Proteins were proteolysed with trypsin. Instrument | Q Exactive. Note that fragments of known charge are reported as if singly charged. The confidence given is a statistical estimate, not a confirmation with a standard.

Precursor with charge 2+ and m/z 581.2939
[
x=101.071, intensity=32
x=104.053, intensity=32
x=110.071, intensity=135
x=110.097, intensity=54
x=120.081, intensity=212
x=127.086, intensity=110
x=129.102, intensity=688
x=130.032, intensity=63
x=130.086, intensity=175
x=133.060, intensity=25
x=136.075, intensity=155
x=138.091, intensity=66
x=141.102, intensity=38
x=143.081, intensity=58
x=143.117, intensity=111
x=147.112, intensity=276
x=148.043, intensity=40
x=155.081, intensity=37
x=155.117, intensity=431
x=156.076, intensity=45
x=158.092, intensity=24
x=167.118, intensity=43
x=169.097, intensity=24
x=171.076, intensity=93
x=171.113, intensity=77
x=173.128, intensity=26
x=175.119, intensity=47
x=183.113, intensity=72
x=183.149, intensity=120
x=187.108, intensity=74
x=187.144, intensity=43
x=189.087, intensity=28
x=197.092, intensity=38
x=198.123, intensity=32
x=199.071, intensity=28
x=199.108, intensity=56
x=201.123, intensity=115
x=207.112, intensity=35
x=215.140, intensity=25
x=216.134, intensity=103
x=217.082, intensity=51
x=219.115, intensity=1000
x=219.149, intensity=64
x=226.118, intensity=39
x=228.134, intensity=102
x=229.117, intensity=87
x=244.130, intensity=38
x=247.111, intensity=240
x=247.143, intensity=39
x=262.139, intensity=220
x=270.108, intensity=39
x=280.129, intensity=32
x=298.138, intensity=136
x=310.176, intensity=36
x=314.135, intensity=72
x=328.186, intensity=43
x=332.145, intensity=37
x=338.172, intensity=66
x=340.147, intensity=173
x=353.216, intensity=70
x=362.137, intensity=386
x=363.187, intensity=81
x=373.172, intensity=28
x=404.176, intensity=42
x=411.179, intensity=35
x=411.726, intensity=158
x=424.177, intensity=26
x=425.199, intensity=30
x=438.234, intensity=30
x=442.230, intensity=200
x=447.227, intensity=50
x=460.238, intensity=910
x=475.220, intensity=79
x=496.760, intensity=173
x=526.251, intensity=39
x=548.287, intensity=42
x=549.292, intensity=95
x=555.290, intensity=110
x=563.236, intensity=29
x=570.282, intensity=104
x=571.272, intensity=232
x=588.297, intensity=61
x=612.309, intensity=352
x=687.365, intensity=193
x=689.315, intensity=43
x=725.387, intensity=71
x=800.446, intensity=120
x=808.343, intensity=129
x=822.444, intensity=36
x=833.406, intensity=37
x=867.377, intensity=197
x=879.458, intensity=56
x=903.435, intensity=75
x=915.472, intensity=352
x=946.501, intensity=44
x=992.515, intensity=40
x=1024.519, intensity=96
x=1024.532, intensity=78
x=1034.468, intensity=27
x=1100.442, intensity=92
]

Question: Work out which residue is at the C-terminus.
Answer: It is lysine (K).

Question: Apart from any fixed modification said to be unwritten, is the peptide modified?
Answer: Yes, this peptide carries oxidation on M1.

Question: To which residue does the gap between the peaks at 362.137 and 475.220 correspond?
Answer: The peaks are 113.083 apart, matching leucine or isoleucine (L/I) with residue mass 113.084.

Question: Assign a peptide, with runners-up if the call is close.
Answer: M(+15.99)VDIVQPTDK
Confidence in the match: almost certain

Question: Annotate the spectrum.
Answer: 101.071: immonium Q, 104.053: immonium M, 129.102: y1-H2O, 130.086: y1-NH3, 147.112: y1, 171.113: int. PT-CO, 183.113: b2-CH4SO, 189.087: int. TD-CO, 198.123: int. QP-CO, 199.071: int. TD-H2O, 199.108: int. PT, 201.123: int. DI-CO, 217.082: int. TD, 219.115: a2, 226.118: int. QP, 228.134: int. VQ, 229.117: int. DI, 244.130: y2-H2O, 247.111: b2, 262.139: y2, 298.138: b3-CH4SO, 314.135: int. PTD, 328.186: int. VDI, 362.137: b3, 363.187: y3, 442.230: y4-H2O, 447.227: a4, 460.238: y4, 475.220: b4, 549.292: precursor-CH4SO^2, 570.282: y5-H2O, 571.272: y5-NH3, 588.297: y5, 687.365: y6, 800.446: y7, 915.472: y8

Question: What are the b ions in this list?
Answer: b2, b3 and b4.